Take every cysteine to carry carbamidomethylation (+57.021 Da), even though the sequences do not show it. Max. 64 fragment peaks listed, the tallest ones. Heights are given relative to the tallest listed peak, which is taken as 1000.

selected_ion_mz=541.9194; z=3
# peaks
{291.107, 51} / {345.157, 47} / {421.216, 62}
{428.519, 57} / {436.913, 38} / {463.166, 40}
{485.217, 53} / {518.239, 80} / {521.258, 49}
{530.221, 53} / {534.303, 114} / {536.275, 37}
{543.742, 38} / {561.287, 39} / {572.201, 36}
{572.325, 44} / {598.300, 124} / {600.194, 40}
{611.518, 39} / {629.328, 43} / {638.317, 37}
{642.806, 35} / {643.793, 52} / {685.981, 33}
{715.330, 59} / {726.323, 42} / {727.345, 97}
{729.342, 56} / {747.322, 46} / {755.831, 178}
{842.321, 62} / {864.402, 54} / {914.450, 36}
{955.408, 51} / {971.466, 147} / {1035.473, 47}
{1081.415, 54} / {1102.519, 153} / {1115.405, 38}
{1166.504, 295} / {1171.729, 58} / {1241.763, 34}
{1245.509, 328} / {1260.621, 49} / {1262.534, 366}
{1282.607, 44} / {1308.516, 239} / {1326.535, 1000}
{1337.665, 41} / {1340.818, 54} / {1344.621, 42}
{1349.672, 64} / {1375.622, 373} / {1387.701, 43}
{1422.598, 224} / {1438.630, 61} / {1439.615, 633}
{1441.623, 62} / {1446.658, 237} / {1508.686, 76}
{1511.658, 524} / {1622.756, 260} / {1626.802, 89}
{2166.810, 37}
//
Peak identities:
  485.217 y3
  598.300 y4
  727.345 y5
  864.402 y6
  1035.473 y8
  518.239 y8++
  1166.504 y9
  1326.535 y10
  1439.615 y11
  755.831 y12++
  421.216 y3-CH4SO
  534.303 y4-CH4SO
  914.450 y7-CH4SO
  971.466 y8-CH4SO
  1262.534 y10-CH4SO
  1308.516 y10-H2O
  1375.622 y11-CH4SO
  1422.598 y11-NH3
  1446.658 y12-CH4SO
  747.322 y12-NH3++
  345.157 ALC internal
Plausible peptides:
  LALCMGNHELYM[Oxidation]R | 99%
Elemental formula: C68H110N20O20S3
Mass error: -0.2 ppm
Backbone bonds with an ion: 9 of 12
Precursor neutral mass: 1622.736 Da
Peptide ends: one end was not made by the enzyme

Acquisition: Sample origin: Mus musculus. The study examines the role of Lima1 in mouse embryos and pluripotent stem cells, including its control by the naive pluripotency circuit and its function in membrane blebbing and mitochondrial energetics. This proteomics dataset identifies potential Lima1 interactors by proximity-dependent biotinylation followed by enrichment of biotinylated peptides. Experimental condition: treatment: proximity-dependent biotinylation of Lima1 interactors; extract: anti-biotin antibody enrichment of biotinylated peptides. Protease: trypsin. The instrument was timsTOF Pro. Peaks come from MaxQuant's processed lists, in which most multiply charged fragments are given as 1+.